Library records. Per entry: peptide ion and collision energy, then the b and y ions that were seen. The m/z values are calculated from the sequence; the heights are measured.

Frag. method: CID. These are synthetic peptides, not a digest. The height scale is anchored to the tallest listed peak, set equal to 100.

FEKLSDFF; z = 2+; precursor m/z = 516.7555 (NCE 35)
166.086 (46%) (y1);
277.118 (30%) (b2);
303.168 (1%) (b5 2+);
313.155 (20%) (y2);
360.682 (3%) (b6 2+);
378.700 (2%) (y6 2+);
405.213 (6%) (b3);
428.182 (5%) (y3);
434.216 (57%) (b7 2+);
443.221 (33%) (y7 2+);
605.329 (11%) (b5);
628.298 (9%) (y5);
720.356 (28%) (b6);
756.393 (58%) (y6);
867.425 (100%) (b7);
885.435 (9%) (y7)

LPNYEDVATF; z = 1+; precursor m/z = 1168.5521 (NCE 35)
488.250 (10%) (b4);
552.266 (2%) (y5);
617.293 (29%) (b5);
681.309 (2%) (y6);
732.320 (61%) (b6);
831.388 (92%) (b7);
844.372 (2%) (y7);
902.425 (100%) (b8);
958.415 (10%) (y8);
1003.473 (55%) (b9);
1055.468 (9%) (y9)

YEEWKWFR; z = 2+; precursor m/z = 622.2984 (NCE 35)
175.119 (1%) (y1);
293.113 (47%) (b2);
318.684 (2%) (y4 2+);
322.187 (24%) (y2);
411.724 (7%) (y5 2+);
422.156 (38%) (b3);
476.245 (38%) (y6 2+);
508.267 (100%) (y3);
540.767 (33%) (y7 2+);
608.235 (19%) (b4);
636.362 (57%) (y4);
736.330 (6%) (b5);
822.441 (96%) (y5);
922.409 (9%) (b6);
951.484 (75%) (y6);
1069.478 (11%) (b7);
1080.526 (5%) (y7)

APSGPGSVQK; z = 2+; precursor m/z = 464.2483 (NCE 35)
147.113 (4%) (y1);
169.097 (8%) (b2);
256.129 (4%) (b3);
275.171 (3%) (y2);
308.177 (19%) (y6 2+);
313.151 (6%) (b4);
336.687 (2%) (y7 2+);
374.240 (2%) (y3);
380.203 (10%) (y8 2+);
410.203 (1%) (b5);
428.730 (100%) (y9 2+);
518.293 (4%) (y5);
615.346 (19%) (y6);
653.325 (3%) (b8);
672.367 (17%) (y7);
759.400 (40%) (y8);
781.384 (7%) (b9);
856.452 (2%) (y9)

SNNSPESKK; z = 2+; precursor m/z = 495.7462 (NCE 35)
147.113 (14%) (y1);
202.082 (52%) (b2);
294.671 (10%) (y5 2+);
316.125 (10%) (b3);
362.240 (29%) (y3);
395.209 (57%) (y7 2+);
403.157 (43%) (b4);
452.230 (43%) (y8 2+);
588.335 (100%) (y5);
629.253 (14%) (b6);
675.367 (57%) (y6);
716.285 (5%) (b7);
789.410 (43%) (y7);
844.380 (24%) (b8)

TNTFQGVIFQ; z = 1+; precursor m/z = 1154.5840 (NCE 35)
464.214 (3%) (b4);
563.319 (9%) (y5);
592.273 (7%) (b5);
649.294 (4%) (b6);
691.377 (24%) (y6);
748.362 (51%) (b7);
838.446 (12%) (y7);
861.446 (100%) (b8);
939.493 (10%) (y8);
1008.515 (100%) (b9)

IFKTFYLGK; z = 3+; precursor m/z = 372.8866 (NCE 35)
147.113 (7%) (y1);
159.113 (1%) (y3 2+);
204.134 (4%) (y2);
240.644 (3%) (y4 2+);
261.160 (8%) (b2);
314.179 (2%) (y5 2+);
317.218 (11%) (y3);
319.189 (2%) (b5 2+);
364.703 (7%) (y6 2+);
389.255 (2%) (b3);
400.721 (3%) (b6 2+);
428.750 (40%) (y7 2+);
457.263 (2%) (b7 2+);
480.282 (6%) (y4);
485.773 (9%) (b8 2+);
502.284 (100%) (y8 2+);
627.350 (1%) (y5);
728.398 (6%) (y6)

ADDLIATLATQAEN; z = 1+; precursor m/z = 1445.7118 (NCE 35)
528.266 (3%) (b5);
562.247 (1%) (y5);
599.304 (4%) (b6);
633.284 (6%) (y6);
700.351 (10%) (b7);
746.368 (6%) (y7);
813.435 (26%) (b8);
847.416 (10%) (y8);
884.472 (26%) (b9);
918.453 (10%) (y9);
985.520 (29%) (b10);
1031.537 (4%) (y10);
1113.579 (43%) (b11);
1184.616 (100%) (b12);
1259.648 (1%) (y12);
1313.658 (58%) (b13);
1374.675 (1%) (y13)

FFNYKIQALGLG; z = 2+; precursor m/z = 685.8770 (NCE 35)
246.145 (4%) (y3);
295.144 (4%) (b2);
359.229 (5%) (y4);
409.187 (5%) (b3);
430.266 (6%) (y5);
471.248 (1%) (b7 2+);
506.766 (1%) (b8 2+);
538.809 (2%) (y10 2+);
558.325 (5%) (y6);
563.308 (12%) (b9 2+);
572.250 (16%) (b4);
591.819 (34%) (b10 2+);
612.343 (18%) (y11 2+);
648.361 (100%) (b11 2+);
671.409 (11%) (y7);
700.345 (6%) (b5);
799.504 (8%) (y8);
813.429 (8%) (b6);
941.488 (17%) (b7);
962.567 (5%) (y9);
1012.525 (13%) (b8);
1076.610 (10%) (y10);
1125.609 (24%) (b9);
1182.631 (12%) (b10);
1223.678 (2%) (y11)

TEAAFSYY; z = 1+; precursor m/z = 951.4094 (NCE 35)
302.135 (2%) (b3);
345.145 (5%) (y2);
373.172 (4%) (b4);
432.177 (2%) (y3);
520.240 (17%) (b5);
579.245 (14%) (y4);
607.272 (19%) (b6);
650.282 (6%) (y5);
721.319 (13%) (y6);
770.336 (100%) (b7)

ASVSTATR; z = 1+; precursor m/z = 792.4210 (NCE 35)
258.145 (3%) (b3);
276.167 (37%) (y2);
345.177 (8%) (b4);
347.204 (53%) (y3);
446.225 (33%) (b5);
448.251 (100%) (y4);
517.262 (50%) (b6);
535.283 (53%) (y5);
618.309 (33%) (b7);
634.352 (87%) (y6);
721.384 (25%) (y7)

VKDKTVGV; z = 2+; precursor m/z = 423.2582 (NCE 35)
175.108 (7%) (y2);
228.171 (15%) (b2);
274.176 (2%) (y3);
336.208 (4%) (b6 2+);
343.198 (5%) (b3);
364.719 (12%) (b7 2+);
373.724 (55%) (y7 2+);
375.224 (4%) (y4);
471.293 (3%) (b4);
503.319 (11%) (y5);
572.340 (3%) (b5);
618.346 (100%) (y6);
671.409 (12%) (b6);
728.430 (7%) (b7);
746.441 (8%) (y7)